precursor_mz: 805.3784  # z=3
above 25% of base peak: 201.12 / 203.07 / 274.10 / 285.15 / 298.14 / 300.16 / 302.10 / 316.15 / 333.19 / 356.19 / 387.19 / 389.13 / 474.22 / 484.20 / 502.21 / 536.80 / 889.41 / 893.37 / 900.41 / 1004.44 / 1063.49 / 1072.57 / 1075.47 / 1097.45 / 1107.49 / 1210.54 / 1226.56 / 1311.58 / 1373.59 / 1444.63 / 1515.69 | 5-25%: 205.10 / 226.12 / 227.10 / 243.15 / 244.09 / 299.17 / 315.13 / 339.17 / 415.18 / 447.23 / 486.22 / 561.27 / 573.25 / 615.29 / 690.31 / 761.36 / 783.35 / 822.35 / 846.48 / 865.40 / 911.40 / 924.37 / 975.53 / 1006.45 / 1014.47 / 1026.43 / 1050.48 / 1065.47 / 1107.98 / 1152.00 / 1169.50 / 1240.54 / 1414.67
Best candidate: LSDADIANVAAYIADQAENNKW with a sodium ion in place of a proton (+21.982 Da) (unlocalised)
Confidence: very likely
Assigned peaks:
y1	205.10
y2	333.19
y3	447.23
y4	561.27
y5	690.31
y6	761.36
y7	889.41
y8	1026.43
y9	1097.45
y10	1210.54
y11	1373.59
y12	1444.63
y13	1515.69
y16++	900.41
y18++	1014.47
y20++	1107.49
b2	201.12
b3	316.15
b4	387.19
b5	502.21
b6	615.29
b3-H2O	298.14
b5-H2O	484.20
b8-NH3	783.35
a5	474.22
internal SD	203.07
internal NK	243.15
internal EN	244.09
internal SDA	274.10
internal ANV	285.15
internal IAN	299.17
internal ADI	300.16
internal DAD	302.10
internal AEN	315.13
internal ANVA	356.19
internal SDAD	389.13

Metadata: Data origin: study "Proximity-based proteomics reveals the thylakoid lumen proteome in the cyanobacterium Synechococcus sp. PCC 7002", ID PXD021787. The study covers Synechococcus sp. and Picosynechococcus sp. PCC 7002. APEX2 proximity labelling was used to map the thylakoid lumen proteome of the cyanobacterium Synechococcus sp. PCC 7002. Biotinylated proteins from cells expressing lumen-targeted PsbU-APEX2 were compared with those from cells expressing cytoplasmic GFP-APEX2 (two independent samples each) by label-free proteomics. Conditions of this sample: strain: PCC 7002; material: cells; medium: A+ medium, 37 °C, continuous light; treatment: biotin-phenol 2.5 mM 30 min then H2O2 10 mM 1 min (APEX2 labelling); extract: streptavidin enrichment of biotinylated proteins, on-bead trypsin digest. The digest was prepared with trypsin. Acquisition instrument: Q Exactive HF-X. Fragment peaks have been charge-reduced to 1+ wherever their charge could be determined.